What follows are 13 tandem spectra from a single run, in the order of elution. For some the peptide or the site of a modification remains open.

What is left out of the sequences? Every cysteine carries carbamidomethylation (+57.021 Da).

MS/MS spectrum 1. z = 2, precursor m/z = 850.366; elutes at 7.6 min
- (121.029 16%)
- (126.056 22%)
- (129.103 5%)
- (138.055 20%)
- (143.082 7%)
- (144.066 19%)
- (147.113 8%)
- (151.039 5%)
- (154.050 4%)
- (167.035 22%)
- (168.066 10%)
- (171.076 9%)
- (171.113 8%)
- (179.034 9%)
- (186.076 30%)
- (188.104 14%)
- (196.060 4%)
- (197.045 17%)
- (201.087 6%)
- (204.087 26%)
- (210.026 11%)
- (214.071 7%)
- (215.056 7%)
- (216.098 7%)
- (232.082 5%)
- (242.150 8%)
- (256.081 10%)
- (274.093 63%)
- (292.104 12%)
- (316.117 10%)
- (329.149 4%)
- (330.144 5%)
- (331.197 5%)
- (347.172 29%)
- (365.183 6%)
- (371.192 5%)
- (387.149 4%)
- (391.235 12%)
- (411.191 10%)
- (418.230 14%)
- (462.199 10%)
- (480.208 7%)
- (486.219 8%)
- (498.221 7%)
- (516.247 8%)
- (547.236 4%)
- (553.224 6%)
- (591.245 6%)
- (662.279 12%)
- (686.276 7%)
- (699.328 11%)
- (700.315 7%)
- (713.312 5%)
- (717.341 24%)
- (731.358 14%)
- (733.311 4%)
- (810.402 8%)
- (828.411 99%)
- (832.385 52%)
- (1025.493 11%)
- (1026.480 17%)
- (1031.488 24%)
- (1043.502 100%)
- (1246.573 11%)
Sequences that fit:
1. NTPPTDSPSK + O-linked sugar of composition HexNAc1Hex1NeuAc1 (+656.228 Da) (site open) | 90%
Marked peaks: 129.10 (y(1)-H2O), 138.06 (HexNAc fragment), 144.07 (HexNAc fragment), 147.11 (y(1)), 168.07 (HexNAc-2H2O), 186.08 (HexNAc-H2O), 188.10 (a(2)), 204.09 (HexNAc), 216.10 (b(2)), 274.09 (NeuAc-H2O), 292.10 (NeuAc), 331.20 (y(3)), 387.15 (int DSPS), 411.19 (int PPTD), 418.23 (y(4)), 498.22 (int PPTDS), 713.31 (b(7)), 731.36 (y(7)), 810.40 (y(8)-H2O), 828.41 (y(8)), 1043.50 (Y0), 1246.57 (Y1)

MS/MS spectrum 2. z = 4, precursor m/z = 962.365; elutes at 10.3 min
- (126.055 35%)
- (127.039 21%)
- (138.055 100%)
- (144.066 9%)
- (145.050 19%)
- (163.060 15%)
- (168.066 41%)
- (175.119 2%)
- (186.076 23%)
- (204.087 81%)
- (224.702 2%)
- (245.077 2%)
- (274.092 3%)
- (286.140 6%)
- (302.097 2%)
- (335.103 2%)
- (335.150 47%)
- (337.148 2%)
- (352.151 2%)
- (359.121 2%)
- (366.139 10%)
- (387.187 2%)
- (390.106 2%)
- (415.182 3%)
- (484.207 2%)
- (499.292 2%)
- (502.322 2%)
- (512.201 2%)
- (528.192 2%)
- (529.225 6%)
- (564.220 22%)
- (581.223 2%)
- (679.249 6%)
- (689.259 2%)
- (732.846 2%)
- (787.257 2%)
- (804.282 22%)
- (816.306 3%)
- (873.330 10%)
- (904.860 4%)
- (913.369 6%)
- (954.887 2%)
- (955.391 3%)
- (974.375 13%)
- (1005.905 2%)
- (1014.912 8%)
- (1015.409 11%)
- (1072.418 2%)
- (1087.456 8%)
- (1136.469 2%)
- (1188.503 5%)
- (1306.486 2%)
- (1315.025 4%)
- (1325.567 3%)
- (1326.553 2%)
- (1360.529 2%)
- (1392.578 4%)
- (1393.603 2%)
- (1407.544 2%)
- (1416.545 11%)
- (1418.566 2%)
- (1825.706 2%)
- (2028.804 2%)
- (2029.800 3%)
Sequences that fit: unknown

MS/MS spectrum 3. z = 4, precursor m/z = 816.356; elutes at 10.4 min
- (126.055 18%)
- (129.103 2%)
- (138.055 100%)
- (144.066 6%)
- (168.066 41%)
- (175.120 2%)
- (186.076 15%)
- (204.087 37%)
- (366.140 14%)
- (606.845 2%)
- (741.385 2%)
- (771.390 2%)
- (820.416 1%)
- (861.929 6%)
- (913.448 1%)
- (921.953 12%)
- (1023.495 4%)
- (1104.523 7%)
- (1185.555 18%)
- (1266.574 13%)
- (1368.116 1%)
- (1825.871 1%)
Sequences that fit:
1. TKPREEQFN[Glycan:HexNAc4Hex5]STFR | 90%
Marked peaks: 138.06 (HexNAc fragment), 144.07 (HexNAc fragment), 168.07 (HexNAc-2H2O), 175.12 (y(1)), 186.08 (HexNAc-H2O), 204.09 (HexNAc), 366.14 (HexHexNAc), 741.39 (b(6)), 771.39 (y(6)), 820.42 (Y0++), 921.95 (Y1++), 1023.50 (Y2++), 1104.52 (Y3++), 1185.56 (Y4++), 1266.57 (Y5++)

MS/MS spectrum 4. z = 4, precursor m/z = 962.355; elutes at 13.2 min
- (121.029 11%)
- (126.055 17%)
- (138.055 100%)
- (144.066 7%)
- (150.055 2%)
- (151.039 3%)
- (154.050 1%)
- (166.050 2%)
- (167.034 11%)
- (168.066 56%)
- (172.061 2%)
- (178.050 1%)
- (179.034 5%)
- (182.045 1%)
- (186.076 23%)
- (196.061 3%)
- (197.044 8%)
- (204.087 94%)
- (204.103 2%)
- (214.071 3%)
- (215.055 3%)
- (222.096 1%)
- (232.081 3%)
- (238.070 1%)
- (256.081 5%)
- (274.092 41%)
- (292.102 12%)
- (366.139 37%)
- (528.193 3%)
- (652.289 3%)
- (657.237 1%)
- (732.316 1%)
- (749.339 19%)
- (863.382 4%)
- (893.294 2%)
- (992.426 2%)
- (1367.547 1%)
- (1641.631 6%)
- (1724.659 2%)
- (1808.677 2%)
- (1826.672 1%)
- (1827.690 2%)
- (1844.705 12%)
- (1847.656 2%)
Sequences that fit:
1. N[Glycan:HexNAc4Hex5NeuAc2]CCNTENPPGCYR | 90%
Marked peaks: 138.06 (HexNAc fragment), 144.07 (HexNAc fragment), 168.07 (HexNAc-2H2O), 186.08 (HexNAc-H2O), 204.09 (HexNAc), 274.09 (NeuAc-H2O), 292.10 (NeuAc), 366.14 (HexHexNAc), 528.19 (Hex2HexNAc), 652.29 (y(5)), 657.24 (HexHexNAcNeuAc), 732.32 (y(6)-NH3), 749.34 (y(6)), 863.38 (y(7)), 893.29 (b(7)), 992.43 (y(8)), 1367.55 (y(11)), 1641.63 (Y0), 1844.71 (Y1)

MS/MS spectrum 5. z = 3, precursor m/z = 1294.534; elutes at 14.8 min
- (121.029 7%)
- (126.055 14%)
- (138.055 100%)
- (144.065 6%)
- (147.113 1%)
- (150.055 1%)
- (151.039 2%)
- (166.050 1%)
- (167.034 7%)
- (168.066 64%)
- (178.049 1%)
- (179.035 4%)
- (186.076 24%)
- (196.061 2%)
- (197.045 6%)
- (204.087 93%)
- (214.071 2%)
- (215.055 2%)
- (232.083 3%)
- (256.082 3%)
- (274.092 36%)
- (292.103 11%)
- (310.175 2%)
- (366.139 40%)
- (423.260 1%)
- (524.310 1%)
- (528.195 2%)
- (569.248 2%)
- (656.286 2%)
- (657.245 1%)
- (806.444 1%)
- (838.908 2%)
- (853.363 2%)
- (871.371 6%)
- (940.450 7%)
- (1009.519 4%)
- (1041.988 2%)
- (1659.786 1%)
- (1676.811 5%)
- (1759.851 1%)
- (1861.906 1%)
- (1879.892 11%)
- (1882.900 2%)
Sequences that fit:
1. VTACHSSQPN[Glycan:HexNAc4Hex5NeuAc2]ATLYK | 90%
Marked peaks: 138.06 (HexNAc fragment), 144.07 (HexNAc fragment), 147.11 (y(1)), 168.07 (HexNAc-2H2O), 186.08 (HexNAc-H2O), 204.09 (HexNAc), 274.09 (NeuAc-H2O), 292.10 (NeuAc), 310.18 (y(2)), 366.14 (HexHexNAc), 423.26 (y(3)), 524.31 (y(4)), 528.20 (Hex2HexNAc), 569.25 (b(5)), 656.29 (b(6)), 657.25 (HexHexNAcNeuAc), 806.44 (y(7)), 838.91 (Y0++), 853.36 (b(8)-H2O), 871.37 (b(8)), 940.45 (Y1++), 1041.99 (Y2++), 1676.81 (Y0), 1879.89 (Y1)

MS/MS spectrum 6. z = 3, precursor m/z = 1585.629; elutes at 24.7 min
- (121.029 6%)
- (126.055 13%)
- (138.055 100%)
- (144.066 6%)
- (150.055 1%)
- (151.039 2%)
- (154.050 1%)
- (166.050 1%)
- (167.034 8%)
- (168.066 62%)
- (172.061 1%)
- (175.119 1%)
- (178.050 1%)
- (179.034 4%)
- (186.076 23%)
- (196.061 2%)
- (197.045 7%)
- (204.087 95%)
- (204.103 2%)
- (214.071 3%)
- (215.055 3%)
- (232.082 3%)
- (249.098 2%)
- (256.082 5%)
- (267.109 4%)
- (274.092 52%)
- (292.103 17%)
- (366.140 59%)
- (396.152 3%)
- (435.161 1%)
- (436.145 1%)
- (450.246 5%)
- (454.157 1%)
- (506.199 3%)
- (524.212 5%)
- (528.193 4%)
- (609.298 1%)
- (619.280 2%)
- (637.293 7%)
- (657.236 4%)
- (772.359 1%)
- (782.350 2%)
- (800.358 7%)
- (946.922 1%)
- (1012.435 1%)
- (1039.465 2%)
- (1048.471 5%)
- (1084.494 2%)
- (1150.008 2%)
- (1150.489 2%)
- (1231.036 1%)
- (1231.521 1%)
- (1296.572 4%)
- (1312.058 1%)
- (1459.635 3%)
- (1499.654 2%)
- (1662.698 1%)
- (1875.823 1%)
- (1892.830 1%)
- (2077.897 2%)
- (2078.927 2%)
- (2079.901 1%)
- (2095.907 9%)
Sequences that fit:
1. EHEGAIYPDN[Glycan:HexNAc5Hex6NeuAc3]TTDFQR via the M+1 peak | 90%
Marked peaks: 138.06 (HexNAc fragment), 144.07 (HexNAc fragment), 168.07 (HexNAc-2H2O), 175.12 (y(1)), 186.08 (HexNAc-H2O), 204.09 (HexNAc), 249.10 (b(2)-H2O), 267.11 (b(2)), 274.09 (NeuAc-H2O), 292.10 (NeuAc), 366.14 (HexHexNAc), 396.15 (b(3)), 435.16 (b(4)-H2O), 450.25 (y(3)), 506.20 (b(5)-H2O), 524.21 (b(5)), 528.19 (Hex2HexNAc), 609.30 (a(6)), 619.28 (b(6)-H2O), 637.29 (b(6)), 657.24 (HexHexNAcNeuAc), 772.36 (a(7)), 782.35 (b(7)-H2O), 800.36 (b(7)), 946.92 (Y0++), 1012.44 (b(9)), 1048.47 (Y1++), 1150.01 (Y2++), 1231.04 (Y3++), 1312.06 (Y4++), 1892.83 (Y0), 2095.91 (Y1)

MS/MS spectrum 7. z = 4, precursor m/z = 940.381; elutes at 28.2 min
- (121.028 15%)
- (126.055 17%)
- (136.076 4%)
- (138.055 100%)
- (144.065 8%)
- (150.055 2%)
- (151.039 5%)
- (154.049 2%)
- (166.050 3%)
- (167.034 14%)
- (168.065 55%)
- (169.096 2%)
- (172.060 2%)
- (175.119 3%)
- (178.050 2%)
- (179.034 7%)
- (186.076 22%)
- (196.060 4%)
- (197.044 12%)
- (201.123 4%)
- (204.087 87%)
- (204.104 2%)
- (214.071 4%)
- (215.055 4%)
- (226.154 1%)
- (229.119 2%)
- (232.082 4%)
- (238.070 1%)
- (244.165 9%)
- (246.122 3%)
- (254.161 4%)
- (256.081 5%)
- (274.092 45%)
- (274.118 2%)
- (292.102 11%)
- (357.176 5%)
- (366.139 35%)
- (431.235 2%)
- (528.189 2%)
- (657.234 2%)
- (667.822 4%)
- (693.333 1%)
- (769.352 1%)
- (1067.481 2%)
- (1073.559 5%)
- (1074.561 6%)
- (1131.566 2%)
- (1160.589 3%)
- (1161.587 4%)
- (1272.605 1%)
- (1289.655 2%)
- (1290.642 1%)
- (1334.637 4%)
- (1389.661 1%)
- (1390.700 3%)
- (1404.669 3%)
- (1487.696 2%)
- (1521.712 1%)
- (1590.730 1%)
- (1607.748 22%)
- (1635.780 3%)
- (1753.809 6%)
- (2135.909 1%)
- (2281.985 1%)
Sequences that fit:
1. SWPAVGNCSSALR, glycosylated (about 2353 Da of glycan, composition uncertain), taking the precursor as the M+1 isotope peak | 90%
Marked peaks: 138.06 (HexNAc fragment), 144.07 (HexNAc fragment), 168.07 (HexNAc-2H2O), 169.10 (int PA), 175.12 (y(1)), 186.08 (HexNAc-H2O), 204.09 (HexNAc), 246.12 (a(2)), 274.12 (b(2)), 366.14 (HexHexNAc), 528.19 (Hex2HexNAc), 693.33 (y(6)), 1131.57 (y(11)), 1404.67 (Y0), 1607.75 (Y1)

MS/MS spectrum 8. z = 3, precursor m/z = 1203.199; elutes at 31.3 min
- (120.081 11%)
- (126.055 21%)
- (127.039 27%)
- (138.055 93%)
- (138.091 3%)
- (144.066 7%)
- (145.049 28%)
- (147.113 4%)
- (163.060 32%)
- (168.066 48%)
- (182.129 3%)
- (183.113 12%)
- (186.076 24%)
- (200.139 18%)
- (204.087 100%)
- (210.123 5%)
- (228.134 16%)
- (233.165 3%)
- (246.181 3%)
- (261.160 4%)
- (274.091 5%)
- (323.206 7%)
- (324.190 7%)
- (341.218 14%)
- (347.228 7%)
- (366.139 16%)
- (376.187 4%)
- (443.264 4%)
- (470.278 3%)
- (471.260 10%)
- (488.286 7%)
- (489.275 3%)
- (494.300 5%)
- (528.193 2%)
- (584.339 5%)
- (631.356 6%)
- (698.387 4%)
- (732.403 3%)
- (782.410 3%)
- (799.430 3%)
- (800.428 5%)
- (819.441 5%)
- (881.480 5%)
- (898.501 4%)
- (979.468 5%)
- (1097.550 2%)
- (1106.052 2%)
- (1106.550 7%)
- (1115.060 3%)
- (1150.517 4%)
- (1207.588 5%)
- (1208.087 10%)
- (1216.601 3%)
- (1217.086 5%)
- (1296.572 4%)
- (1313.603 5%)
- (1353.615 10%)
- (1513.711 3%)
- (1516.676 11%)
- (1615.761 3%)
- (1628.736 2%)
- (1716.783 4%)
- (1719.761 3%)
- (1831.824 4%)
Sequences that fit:
1. QVLFLDTVYGN[Glycan:HexNAc2Hex6]CSTHFTVK | 90%
Marked peaks: 120.08 (imm F), 138.06 (HexNAc fragment), 144.07 (HexNAc fragment), 147.11 (y(1)), 168.07 (HexNAc-2H2O), 186.08 (HexNAc-H2O), 200.14 (a(2)), 204.09 (HexNAc), 210.12 (b(2)-H2O), 228.13 (b(2)), 233.17 (int LF-CO), 246.18 (y(2)), 261.16 (int LF), 323.21 (b(3)-H2O), 324.19 (b(3)-NH3), 341.22 (b(3)), 347.23 (y(3)), 366.14 (HexHexNAc), 376.19 (int FLD), 470.28 (b(4)-H2O), 471.26 (b(4)-NH3), 488.29 (b(4)), 494.30 (y(4)), 528.19 (Hex2HexNAc), 584.34 (b(5)-NH3), 631.36 (y(5)), 698.39 (b(6)-H2O), 732.40 (y(6)), 799.43 (b(7)-H2O), 819.44 (y(7)), 898.50 (b(8)-H2O), 979.47 (y(8)), 1115.06 (Y0++), 1216.60 (Y1++), 1296.57 (y(11)-NH3), 1313.60 (y(11)), 1513.71 (y(13)), 1628.74 (y(14))

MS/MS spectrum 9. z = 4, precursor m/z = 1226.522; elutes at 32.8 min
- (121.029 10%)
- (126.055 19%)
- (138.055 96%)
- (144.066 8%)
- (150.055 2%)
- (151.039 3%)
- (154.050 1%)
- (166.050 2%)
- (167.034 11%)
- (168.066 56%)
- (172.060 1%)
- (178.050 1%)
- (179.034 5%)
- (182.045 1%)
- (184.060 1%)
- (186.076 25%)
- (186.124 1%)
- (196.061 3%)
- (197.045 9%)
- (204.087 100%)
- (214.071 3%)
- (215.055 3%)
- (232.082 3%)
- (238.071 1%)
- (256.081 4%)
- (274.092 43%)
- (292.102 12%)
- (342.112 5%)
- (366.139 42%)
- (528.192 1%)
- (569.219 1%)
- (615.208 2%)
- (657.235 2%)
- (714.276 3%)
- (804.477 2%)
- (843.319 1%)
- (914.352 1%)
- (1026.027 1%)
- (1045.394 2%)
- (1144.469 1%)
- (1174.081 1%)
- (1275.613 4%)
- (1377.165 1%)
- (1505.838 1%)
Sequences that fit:
1. LAGKPTHVNVSVVMAEVDGTCY plus an N-glycan near 2556 Da; its composition is open | 90%
Marked peaks: 138.06 (HexNAc fragment), 144.07 (HexNAc fragment), 168.07 (HexNAc-2H2O), 186.08 (HexNAc-H2O), 186.12 (int GK), 204.09 (HexNAc), 342.11 (y(2)), 366.14 (HexHexNAc), 528.19 (Hex2HexNAc), 615.21 (y(5)), 714.28 (y(6)), 804.48 (b(8)), 843.32 (y(7)), 914.35 (y(8)), 1045.39 (y(9)), 1144.47 (y(10)), 1174.08 (Y0++), 1275.61 (Y1++), 1377.17 (Y2++)

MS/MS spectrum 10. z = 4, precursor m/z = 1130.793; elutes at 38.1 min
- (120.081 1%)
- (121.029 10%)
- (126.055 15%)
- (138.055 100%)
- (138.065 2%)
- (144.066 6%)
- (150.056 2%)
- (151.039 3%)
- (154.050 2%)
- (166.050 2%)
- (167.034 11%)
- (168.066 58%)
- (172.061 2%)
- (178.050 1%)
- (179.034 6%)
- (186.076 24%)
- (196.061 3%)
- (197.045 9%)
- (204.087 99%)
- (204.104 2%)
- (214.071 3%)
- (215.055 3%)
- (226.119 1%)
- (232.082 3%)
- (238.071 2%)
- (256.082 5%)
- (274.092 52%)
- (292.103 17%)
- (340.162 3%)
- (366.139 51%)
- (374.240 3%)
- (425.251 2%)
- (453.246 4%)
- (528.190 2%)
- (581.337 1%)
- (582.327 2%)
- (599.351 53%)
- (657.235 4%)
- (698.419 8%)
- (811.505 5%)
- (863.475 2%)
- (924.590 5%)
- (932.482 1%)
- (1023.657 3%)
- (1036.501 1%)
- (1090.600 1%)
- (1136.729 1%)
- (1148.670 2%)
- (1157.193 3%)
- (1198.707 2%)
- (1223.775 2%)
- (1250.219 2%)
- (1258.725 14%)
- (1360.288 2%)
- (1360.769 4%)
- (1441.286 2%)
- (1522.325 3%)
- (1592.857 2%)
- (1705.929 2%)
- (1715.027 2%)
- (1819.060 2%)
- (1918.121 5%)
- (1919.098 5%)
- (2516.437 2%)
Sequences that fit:
1. VGQLQLSHN[Glycan:HexNAc4Hex5NeuAc2]LSLVILVPQNLK via the M+2 peak | 90%
Marked peaks: 138.06 (HexNAc fragment), 144.07 (HexNAc fragment), 168.07 (HexNAc-2H2O), 186.08 (HexNAc-H2O), 204.09 (HexNAc), 226.12 (int PQ), 274.09 (NeuAc-H2O), 292.10 (NeuAc), 340.16 (int PQN), 366.14 (HexHexNAc), 374.24 (y(3)), 453.25 (int PQNL), 528.19 (Hex2HexNAc), 582.33 (y(5)-NH3), 599.35 (y(5)), 657.24 (HexHexNAcNeuAc), 698.42 (y(6)), 811.51 (y(7)), 863.48 (b(8)), 924.59 (y(8)), 1023.66 (y(9)), 1090.60 (b(10)), 1157.19 (Y0++), 1223.78 (y(11)), 1258.73 (Y1++), 1441.29 (Y3++), 1522.33 (Y4++), 1715.03 (b(16)), 2516.44 (Y1)

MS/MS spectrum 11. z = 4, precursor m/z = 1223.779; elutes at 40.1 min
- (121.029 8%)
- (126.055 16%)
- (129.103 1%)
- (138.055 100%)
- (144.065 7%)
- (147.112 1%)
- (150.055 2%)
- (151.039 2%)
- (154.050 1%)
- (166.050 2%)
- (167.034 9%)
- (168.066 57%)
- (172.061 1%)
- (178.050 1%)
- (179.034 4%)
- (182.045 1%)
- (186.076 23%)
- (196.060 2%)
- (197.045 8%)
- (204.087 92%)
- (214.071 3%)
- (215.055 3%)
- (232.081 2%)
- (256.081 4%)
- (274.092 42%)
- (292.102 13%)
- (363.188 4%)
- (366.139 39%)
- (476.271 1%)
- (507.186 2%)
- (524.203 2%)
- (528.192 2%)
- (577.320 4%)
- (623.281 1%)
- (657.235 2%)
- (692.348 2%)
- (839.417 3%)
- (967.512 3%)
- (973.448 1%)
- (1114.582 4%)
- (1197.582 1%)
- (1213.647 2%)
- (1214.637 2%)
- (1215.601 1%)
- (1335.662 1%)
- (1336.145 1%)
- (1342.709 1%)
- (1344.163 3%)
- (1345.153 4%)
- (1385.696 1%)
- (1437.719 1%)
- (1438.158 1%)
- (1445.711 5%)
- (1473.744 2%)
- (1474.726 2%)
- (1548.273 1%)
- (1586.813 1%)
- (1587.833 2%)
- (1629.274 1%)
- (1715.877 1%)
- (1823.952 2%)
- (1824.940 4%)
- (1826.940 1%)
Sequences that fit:
1. LGACN[Glycan:HexNAc4Hex5NeuAc2]DTLQQLMEVFKFDTISEK | 90%
Marked peaks: 129.10 (y(1)-H2O), 138.06 (HexNAc fragment), 144.07 (HexNAc fragment), 147.11 (y(1)), 168.07 (HexNAc-2H2O), 186.08 (HexNAc-H2O), 204.09 (HexNAc), 274.09 (NeuAc-H2O), 292.10 (NeuAc), 363.19 (y(3)), 366.14 (HexHexNAc), 476.27 (y(4)), 528.19 (Hex2HexNAc), 577.32 (y(5)), 657.24 (HexHexNAcNeuAc), 692.35 (y(6)), 839.42 (y(7)), 967.51 (y(8)), 973.45 (b(9)), 1114.58 (y(9)), 1197.58 (b(21)-H2O++), 1213.65 (y(10)), 1342.71 (y(11)), 1344.16 (Y0++), 1445.71 (Y1++), 1473.74 (y(12)), 1586.81 (y(13)), 1824.94 (y(15)-H2O)

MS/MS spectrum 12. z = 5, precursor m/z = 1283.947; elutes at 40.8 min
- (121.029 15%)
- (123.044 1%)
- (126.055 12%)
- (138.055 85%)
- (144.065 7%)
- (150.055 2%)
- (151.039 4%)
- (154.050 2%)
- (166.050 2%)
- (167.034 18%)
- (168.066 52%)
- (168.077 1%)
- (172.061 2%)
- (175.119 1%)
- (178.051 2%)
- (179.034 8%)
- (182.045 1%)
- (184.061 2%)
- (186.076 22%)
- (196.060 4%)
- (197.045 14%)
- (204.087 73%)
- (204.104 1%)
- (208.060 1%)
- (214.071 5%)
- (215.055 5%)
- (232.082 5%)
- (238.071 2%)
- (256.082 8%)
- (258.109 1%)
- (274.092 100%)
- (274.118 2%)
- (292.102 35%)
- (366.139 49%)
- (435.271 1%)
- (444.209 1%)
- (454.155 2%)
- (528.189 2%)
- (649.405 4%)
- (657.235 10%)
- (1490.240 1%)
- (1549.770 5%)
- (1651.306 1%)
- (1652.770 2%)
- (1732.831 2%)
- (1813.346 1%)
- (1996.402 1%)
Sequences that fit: no confident match

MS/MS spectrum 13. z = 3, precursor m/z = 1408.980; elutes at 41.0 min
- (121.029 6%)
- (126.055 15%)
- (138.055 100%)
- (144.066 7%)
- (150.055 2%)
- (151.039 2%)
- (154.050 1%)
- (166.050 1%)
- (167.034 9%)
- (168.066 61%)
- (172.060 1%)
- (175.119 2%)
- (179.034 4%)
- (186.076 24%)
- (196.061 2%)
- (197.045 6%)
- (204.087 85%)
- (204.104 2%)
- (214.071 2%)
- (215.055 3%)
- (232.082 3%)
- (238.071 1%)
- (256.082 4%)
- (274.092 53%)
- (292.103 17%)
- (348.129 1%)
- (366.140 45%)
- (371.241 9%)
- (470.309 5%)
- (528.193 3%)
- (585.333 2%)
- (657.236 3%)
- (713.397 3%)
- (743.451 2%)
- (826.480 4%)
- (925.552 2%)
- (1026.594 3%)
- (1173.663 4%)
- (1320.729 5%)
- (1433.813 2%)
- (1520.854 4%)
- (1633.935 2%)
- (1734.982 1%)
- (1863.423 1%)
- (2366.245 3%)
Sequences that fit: none found

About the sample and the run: The sample was obtained from Homo sapiens. Serum proteomes were profiled longitudinally in mother-infant dyads with HLA-conferred type 1 diabetes susceptibility, where infants were weaned to extensively hydrolyzed or regular infant formula. Maternal samples were taken in pregnancy, at delivery and postpartum, and infant samples from cord blood onward, to study feeding effects, dyad correlations and perinatal and age-related changes. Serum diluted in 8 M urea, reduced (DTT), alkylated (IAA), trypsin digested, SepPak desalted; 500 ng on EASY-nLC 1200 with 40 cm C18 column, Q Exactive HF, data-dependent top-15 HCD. The sample: material: serum; clinical group: HLA-conferred type 1 diabetes risk; time: time of delivery. For digestion, trypsin was used. Data were collected with HCD fragmentation on Q Exactive HF.